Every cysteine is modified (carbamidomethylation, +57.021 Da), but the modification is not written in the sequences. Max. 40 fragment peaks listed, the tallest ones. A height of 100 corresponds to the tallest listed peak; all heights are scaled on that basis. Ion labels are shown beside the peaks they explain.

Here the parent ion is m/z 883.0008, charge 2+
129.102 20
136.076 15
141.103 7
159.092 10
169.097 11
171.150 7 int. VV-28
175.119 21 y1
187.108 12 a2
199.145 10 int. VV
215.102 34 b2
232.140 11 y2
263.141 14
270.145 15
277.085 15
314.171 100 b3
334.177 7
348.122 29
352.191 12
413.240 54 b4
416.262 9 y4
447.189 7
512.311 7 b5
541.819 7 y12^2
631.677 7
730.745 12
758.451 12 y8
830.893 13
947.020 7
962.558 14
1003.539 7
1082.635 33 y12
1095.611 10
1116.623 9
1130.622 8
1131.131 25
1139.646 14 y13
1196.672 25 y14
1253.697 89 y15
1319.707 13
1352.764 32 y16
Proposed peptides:
- DVVVVGGGPGGLSAALALGR, probability 0.99
PTMs: none
Formula: C77H133N23O24
Theoretical neutral mass: 1763.9894 Da
Matched intensity: 63%
Bonds covered: 11 of 19
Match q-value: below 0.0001
Organism: Myxococcus xanthus

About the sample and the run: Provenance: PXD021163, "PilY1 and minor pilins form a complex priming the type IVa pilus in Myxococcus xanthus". In terms of species, the sample is from Myxococcus xanthus DK 1622. Proteolysis was carried out with trypsin. Which instrument? Q Exactive.